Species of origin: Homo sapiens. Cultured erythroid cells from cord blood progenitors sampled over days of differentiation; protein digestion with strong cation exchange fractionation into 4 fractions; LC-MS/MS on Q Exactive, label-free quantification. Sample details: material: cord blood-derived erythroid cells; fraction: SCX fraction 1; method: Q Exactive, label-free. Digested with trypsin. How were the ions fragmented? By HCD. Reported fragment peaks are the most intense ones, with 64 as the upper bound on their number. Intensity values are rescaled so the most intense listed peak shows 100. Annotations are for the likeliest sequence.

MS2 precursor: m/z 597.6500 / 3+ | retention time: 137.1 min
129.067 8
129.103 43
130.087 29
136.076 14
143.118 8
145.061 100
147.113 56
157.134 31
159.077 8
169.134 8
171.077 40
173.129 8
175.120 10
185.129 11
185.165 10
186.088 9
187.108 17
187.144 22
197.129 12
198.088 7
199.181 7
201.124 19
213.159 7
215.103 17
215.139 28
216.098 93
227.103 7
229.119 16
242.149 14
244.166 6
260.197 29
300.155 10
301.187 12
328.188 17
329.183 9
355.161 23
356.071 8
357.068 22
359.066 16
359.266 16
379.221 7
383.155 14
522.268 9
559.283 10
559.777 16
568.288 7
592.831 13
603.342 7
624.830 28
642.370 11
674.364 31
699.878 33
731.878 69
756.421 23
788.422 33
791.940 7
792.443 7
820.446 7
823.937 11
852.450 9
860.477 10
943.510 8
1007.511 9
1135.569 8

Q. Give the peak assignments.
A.
- 147.113: y(1)
- 260.197: y(2)
- 359.266: y(3)
- 603.342: y(5)
- 860.477: y(7)
- 1007.511: y(8)
- 1135.569: y(9)
- 568.288: y(9)++
- 624.830: y(10)++
- 674.364: y(11)++
- 731.878: y(12)++
- 788.422: y(13)++
- 823.937: y(14)++
- 852.450: y(15)++
- 145.061: b(2)
- 216.098: b(3)
- 329.183: b(4)
- 129.103: y(1)-H2O
- 130.087: y(1)-NH3
- 943.510: y(8)-CH4SO
- 559.283: y(9)-H2O++
- 559.777: y(9)-NH3++
- 592.831: y(10)-CH4SO++
- 642.370: y(11)-CH4SO++
- 699.878: y(12)-CH4SO++
- 756.421: y(13)-CH4SO++
- 791.940: y(14)-CH4SO++
- 820.446: y(15)-CH4SO++
- 198.088: b(3)-H2O
- 301.187: a(4)
- 129.067: internal-GA
- 157.134: internal-AL-CO
- 185.129: internal-AL
- 185.165: internal-VL-CO
- 187.108: internal-DV-CO
- 201.124: internal-LD-CO
- 213.159: internal-VL
- 215.103: internal-DV
- 229.119: internal-LD
- 242.149: internal-LQ
- 300.155: internal-ALD
- 328.188: internal-LDV
- 792.443: y(14)-CH4SO++ M+1

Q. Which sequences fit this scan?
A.
* SGALDVLQM(+15.99)KEEDVLK (probable, 90%)

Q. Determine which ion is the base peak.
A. m/z 145.061 is due to b(2), that is, the first 2 residues (SG), charge 1+.

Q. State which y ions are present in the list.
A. y1, y2, y3, y5, y7, y8, y9, y10, y11, y12, y13, y14 and y15.